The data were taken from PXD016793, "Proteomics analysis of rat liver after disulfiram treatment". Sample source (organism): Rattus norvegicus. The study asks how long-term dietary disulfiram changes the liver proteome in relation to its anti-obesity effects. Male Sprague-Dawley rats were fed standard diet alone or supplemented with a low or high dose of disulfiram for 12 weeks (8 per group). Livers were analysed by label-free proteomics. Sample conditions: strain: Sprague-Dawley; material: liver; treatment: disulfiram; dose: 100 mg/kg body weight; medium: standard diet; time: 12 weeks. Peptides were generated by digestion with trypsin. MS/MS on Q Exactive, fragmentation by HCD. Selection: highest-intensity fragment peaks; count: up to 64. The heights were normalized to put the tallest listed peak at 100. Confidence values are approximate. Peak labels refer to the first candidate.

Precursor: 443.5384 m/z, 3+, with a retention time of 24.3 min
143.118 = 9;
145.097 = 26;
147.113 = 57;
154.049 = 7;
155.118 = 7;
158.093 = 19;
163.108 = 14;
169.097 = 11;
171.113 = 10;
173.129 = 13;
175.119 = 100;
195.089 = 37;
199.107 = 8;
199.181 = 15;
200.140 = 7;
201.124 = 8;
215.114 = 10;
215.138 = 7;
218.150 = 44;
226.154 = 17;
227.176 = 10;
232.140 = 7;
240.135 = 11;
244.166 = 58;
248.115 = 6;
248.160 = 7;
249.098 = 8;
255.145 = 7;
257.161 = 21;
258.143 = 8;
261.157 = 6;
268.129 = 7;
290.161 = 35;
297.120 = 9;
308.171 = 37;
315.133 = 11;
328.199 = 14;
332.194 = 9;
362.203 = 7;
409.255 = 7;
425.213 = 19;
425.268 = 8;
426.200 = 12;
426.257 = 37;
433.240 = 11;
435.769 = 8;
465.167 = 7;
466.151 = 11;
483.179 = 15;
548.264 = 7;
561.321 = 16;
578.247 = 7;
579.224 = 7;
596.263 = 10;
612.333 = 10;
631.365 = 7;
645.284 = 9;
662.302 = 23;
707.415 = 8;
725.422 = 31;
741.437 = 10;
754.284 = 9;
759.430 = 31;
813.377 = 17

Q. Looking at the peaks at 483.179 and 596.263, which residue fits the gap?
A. Observed difference: 113.084. Matching residue: leucine or isoleucine (L/I). Residue mass: 113.084.

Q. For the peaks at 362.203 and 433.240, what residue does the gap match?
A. The separation is 71.037, consistent with alanine (A) at residue mass 71.037.

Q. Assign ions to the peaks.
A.
* 147.113 = y1
* 248.160 = y2
* 362.203 = y3
* 433.240 = y4
* 548.264 = y5
* 662.302 = y6
* 483.179 = b4
* 596.263 = b5
* 645.284 = y6-NH3
* 248.115 = b2-H2O
* 249.098 = b2-NH3
* 465.167 = b4-H2O
* 466.151 = b4-NH3
* 578.247 = b5-H2O
* 579.224 = b5-NH3

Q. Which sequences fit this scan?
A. QHGC[+57.0215]LANDANTK (prob. 0.99)

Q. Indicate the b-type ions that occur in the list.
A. b4 and b5.